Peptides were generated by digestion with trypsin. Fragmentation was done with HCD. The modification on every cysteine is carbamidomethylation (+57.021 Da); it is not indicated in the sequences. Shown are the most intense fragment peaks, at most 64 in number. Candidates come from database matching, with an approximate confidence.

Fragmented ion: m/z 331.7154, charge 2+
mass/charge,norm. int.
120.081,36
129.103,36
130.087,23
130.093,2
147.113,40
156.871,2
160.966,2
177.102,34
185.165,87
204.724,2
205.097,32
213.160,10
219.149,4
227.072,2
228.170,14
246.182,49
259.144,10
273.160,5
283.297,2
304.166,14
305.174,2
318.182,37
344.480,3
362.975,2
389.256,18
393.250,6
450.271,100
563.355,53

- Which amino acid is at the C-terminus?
  The residue is lysine (K).

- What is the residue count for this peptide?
  It has 6 residues.

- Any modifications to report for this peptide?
  None to report.

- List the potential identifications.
  VLGFVK
Reliability: near certain, 99%
Lower-ranked matches: none in contention

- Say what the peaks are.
  - 120.081: imm. F
- 129.103: y1-H2O
- 130.087: y1-NH3
- 147.113: y1
- 177.102: GF-CO internal
- 185.165: a2
- 205.097: GF internal
- 213.160: b2
- 228.170: y2-H2O
- 246.182: y2
- 304.166: GFV internal
- 318.182: LGF internal
- 393.250: y3
- 450.271: y4
- 563.355: y5

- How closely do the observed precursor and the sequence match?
  Calc. m/z 331.7154, error -0.1 ppm.

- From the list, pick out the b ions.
  b2.